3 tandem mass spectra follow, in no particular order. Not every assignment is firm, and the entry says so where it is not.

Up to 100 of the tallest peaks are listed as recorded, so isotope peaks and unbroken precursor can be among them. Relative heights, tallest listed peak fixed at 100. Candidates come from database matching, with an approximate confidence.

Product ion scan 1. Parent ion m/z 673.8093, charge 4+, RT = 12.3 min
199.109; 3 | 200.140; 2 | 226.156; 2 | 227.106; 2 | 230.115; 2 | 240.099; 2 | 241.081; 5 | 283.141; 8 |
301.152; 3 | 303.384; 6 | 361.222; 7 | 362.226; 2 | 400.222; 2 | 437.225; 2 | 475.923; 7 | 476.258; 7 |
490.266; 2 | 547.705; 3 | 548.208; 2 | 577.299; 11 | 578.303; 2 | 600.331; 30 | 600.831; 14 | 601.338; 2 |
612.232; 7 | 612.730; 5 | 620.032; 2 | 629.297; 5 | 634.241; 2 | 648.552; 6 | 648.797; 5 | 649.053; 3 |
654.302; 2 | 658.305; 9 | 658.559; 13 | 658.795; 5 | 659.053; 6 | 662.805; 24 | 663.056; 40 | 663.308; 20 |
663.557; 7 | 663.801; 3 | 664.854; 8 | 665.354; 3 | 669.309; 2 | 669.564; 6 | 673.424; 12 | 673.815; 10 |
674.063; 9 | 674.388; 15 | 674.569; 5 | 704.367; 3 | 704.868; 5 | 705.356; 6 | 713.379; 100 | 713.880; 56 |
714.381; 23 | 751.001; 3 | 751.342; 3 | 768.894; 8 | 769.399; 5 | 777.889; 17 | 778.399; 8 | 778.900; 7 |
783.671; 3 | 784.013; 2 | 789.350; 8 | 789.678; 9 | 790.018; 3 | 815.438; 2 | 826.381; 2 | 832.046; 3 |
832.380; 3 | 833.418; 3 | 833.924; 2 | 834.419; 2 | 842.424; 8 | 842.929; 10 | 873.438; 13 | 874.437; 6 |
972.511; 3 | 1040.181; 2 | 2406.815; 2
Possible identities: no reliable match

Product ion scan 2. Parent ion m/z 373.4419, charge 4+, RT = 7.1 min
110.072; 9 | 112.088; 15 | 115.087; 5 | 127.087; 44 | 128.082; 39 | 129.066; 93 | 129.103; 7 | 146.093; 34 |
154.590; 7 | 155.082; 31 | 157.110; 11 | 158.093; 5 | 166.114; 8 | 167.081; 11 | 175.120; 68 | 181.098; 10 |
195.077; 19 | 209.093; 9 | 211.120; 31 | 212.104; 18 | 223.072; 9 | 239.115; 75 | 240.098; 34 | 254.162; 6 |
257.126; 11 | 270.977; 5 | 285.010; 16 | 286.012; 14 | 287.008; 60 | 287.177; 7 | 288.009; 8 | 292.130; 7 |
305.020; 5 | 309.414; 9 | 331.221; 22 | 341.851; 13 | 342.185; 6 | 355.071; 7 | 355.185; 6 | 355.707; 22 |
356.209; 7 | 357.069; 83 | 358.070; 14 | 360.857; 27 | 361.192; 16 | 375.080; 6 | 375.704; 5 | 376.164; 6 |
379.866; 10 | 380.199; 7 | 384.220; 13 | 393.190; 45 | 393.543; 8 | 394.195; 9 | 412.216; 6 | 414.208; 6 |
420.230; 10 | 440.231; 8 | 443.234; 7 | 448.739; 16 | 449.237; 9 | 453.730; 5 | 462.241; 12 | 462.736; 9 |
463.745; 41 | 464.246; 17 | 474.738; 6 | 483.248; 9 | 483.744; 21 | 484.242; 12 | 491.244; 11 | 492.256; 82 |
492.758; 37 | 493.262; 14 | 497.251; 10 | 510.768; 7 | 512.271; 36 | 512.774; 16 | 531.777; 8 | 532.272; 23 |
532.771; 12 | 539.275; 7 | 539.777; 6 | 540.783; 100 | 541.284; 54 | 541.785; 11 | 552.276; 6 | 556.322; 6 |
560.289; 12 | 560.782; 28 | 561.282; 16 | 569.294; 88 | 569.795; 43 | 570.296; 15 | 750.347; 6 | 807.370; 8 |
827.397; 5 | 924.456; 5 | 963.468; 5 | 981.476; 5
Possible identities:
#1 QQPGPSE(+57.02)HIERR (0.40)
#2 QQPGPSEH(+57.02)IERR (0.35)
The doubt is over which residue is modified.
Marked peaks (best match):
y8++: 540.783
y9++: 569.294
y7++: 492.256
b2-H2O: 239.115
y1: 175.120
y8++ iso1: 541.284
b4-H2O: 393.190
internal PG-CO: 127.087
y9++ iso1: 569.795
y7++ iso1: 492.758
b2-NH3: 240.098
internal PG: 155.082
y9-NH3++: 560.782
y8+++: 360.857
y8-NH3++: 532.272
y2: 331.221
y5++: 355.707
y7-NH3++: 483.744
y6++: 448.739
y9-NH3++ iso1: 561.282
y8+++ iso1: 361.192
R-NH3 immonium: 112.088
y9++ iso2: 570.296
y7++ iso2: 493.262
y9-H2O++: 560.289
y8-NH3++ iso1: 532.771
y7-NH3++ iso1: 484.242
y1-H2O: 157.110
y8++ iso2: 541.785
b2: 257.126
y9+++: 379.866
H immonium: 110.072
b4-H2O iso1: 394.195
y10++++: 309.414
y7-H2O++: 483.248
y6++ iso1: 449.237
y2++: 166.114
y8-H2O++: 531.777
y6-NH3++: 440.231
y5++ iso1: 356.209
y4++: 287.177
y9+++ iso1: 380.199
y3-NH3: 443.234
y10+++: 412.216
internal PSE(+57.02)HIE: 750.347
y4-NH3: 556.322
y1-NH3: 158.093

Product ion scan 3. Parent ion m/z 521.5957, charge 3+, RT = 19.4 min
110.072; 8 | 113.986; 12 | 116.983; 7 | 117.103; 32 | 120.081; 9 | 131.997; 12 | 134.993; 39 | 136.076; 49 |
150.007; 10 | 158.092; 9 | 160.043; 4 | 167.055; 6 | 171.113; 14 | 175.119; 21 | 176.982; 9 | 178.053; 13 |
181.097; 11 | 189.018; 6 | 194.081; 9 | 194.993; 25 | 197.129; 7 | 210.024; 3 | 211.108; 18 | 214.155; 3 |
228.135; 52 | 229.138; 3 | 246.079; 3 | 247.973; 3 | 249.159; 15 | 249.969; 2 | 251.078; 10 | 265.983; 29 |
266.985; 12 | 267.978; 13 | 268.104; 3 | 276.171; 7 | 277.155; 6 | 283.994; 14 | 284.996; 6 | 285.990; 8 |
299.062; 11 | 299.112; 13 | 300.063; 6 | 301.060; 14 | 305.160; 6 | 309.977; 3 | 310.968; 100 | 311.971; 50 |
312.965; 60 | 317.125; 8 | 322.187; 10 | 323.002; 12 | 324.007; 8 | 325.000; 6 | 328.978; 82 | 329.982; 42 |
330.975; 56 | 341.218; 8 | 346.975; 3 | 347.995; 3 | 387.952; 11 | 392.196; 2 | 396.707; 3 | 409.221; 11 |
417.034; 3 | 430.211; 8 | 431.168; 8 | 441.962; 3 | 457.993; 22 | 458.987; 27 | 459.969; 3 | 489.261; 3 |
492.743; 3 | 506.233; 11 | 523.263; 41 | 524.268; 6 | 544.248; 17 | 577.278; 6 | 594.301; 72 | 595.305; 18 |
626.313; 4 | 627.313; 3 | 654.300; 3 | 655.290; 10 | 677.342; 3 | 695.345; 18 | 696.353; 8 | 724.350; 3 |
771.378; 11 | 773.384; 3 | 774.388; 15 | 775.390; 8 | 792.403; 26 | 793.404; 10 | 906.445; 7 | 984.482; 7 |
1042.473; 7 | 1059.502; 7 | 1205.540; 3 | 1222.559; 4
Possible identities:
#1 VQIYH(+15.99)NPTANSFR (0.90)
Modifications: oxidation on H5
Backbone bonds with an ion: 11 of 12
Taxon: Homo sapiens
Marked peaks:
y5: 594.301
b2: 228.135
Y immonium: 136.076
y4: 523.263
y7: 792.403
y1: 175.119
y5 iso1: 595.305
b2-NH3: 211.108
y6: 695.345
y7-H2O: 774.388
y3: 409.221
b6: 771.378
y4-NH3: 506.233
y2: 322.187
y7 iso1: 793.404
F immonium: 120.081
y1-NH3: 158.092
y7-H2O iso1: 775.390
internal IYH(+15.99): 430.211
internal YH(+15.99)N: 431.168
b3: 341.218
H immonium: 110.072
y6 iso1: 696.353
y9-NH3: 1042.473
y9: 1059.502
y8: 906.445
y4 iso1: 524.268
y2-NH3: 305.160
y5-NH3: 577.278
y10: 1222.559
y7++: 396.707
b2 iso1: 229.138
y10-NH3: 1205.540
y6-H2O: 677.342
y3-NH3: 392.196

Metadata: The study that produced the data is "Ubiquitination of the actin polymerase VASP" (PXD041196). This sample is of Homo sapiens origin. Myc-VASP immunoprecipitated from HEK293 cells, SDS-PAGE band excised, reduced, alkylated, in-gel digested with ArgC or trypsin, C18 desalted; Easy nLC 1200 with PepMap C18, 45 min gradient, Q Exactive HF DDA top15 HCD. Conditions of this sample: strain: HEK293; material: immunoprecipitated Myc-VASP gel band; genotype: overexpression of Myc-tagged human VASP; treatment: MG-132; dose: 10 µM; time: 1 h; extract: Myc immunoprecipitation. The protease here was trypsin. Peptides were fragmented with HCD and the spectra were recorded on Q Exactive HF.